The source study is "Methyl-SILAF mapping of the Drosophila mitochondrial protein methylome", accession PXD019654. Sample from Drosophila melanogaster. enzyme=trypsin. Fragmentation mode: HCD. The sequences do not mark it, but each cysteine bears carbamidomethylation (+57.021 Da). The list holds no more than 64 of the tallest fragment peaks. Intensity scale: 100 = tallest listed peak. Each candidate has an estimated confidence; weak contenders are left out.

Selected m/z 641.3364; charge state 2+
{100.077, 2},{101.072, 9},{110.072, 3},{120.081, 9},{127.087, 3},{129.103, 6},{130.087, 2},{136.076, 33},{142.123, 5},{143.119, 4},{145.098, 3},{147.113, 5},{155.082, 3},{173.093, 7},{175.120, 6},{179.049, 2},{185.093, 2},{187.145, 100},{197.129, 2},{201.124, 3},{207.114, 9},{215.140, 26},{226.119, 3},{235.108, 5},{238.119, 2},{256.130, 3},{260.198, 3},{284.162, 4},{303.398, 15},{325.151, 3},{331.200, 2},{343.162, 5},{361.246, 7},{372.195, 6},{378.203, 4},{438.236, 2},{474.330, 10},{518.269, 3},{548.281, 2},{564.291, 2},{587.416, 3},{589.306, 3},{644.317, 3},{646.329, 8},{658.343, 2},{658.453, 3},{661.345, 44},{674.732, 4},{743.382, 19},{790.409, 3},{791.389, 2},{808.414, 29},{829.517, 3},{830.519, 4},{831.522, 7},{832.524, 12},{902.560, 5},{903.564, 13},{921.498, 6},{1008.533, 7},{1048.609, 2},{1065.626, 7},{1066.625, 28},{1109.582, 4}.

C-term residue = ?
It is arginine (R).

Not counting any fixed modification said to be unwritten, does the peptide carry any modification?
No, none to report.

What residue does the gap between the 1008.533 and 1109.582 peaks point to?
The observed gap, 101.049, agrees with the residue mass of threonine (T), 101.048.

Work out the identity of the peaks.
101.07	imm. Q
120.08	imm. F
145.10	a2
155.08	b2-H2O
173.09	b2
175.12	y1
256.13	b3-H2O
343.16	b4-H2O
564.29	y4
644.32	y5-NH3
661.35	y5
791.39	y6-NH3
808.41	y6
921.50	y7
1008.53	y8
1109.58	y9

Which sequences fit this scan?
1. ATTSLFPFNQR 99%

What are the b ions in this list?
b2.

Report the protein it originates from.
Aconitate hydratase, mitochondrial (mAcon1, Q9VIE8), residues 299 to 309.

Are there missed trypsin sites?
None present.

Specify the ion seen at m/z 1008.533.
The ion y8 gives the peak at m/z 1008.533; it corresponds to the last 8 residues (SLFPFNQR), charge 1+.